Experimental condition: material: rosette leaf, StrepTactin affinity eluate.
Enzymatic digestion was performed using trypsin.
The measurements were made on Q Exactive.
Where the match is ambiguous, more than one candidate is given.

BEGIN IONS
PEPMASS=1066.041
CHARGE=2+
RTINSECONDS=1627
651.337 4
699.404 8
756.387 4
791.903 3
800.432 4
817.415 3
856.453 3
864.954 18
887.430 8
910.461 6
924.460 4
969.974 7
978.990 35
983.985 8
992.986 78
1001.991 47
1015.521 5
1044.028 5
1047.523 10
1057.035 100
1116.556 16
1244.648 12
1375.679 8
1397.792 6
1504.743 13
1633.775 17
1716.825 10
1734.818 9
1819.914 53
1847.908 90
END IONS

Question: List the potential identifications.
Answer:
  VSTDESDRLLKMEETLHK (0.99)

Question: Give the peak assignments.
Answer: y11²⁺ 699.404; y6 756.387; y13²⁺ 800.432; y14²⁺ 864.954; y7 887.430; b16²⁺ 924.460; b17-H2O²⁺ 983.985; b17²⁺ 992.986; y8 1015.521; parent-H2O²⁺ 1057.035; b10 1116.556; b11 1244.648; b12 1375.679; y11 1397.792; b13 1504.743; b14 1633.775; b15-H2O 1716.825; b15 1734.818; a16 1819.914; b16 1847.908

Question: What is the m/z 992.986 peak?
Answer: For m/z 992.986, the assignment is b17²⁺: the first 17 residues (VSTDESDRLLKMEETLH), charge 2+.

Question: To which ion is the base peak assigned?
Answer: At m/z 1057.035: parent-H2O²⁺, corresponding to the whole peptide after loss of water.

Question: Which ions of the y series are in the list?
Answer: y6, y7, y8, y11, y13 and y14.